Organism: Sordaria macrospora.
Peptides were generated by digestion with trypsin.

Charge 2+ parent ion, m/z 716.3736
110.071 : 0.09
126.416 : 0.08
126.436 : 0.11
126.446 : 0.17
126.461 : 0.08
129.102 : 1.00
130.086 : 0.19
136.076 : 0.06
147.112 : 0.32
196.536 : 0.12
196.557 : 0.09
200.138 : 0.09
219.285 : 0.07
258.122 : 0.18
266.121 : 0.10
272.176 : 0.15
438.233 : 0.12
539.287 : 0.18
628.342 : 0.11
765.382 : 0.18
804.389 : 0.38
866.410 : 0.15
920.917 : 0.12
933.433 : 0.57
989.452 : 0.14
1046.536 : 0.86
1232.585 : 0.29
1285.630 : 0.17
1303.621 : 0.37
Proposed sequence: KAWLEHQTSGFK
Match confidence: confident
Competing matches: none found
Modified residues: none; Calculated mass: 1430.7306 Da; Precursor error: +1.4 ppm; Bond coverage: 8 of 11; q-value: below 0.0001; Measured neutral mass: 1430.733 Da
Peaks accounted for: y1-18 at 129.10; y9 at 1046.54; y8 at 933.43; y7 at 804.39; y11 at 1303.62; y1 at 147.11; y10 at 1232.59; y1-17 at 130.09; internal-AW at 258.12; y5 at 539.29; b11 at 1285.63; y4 at 438.23; b5 at 628.34; internal-HQ at 266.12; immonium H at 110.07; b2 at 200.14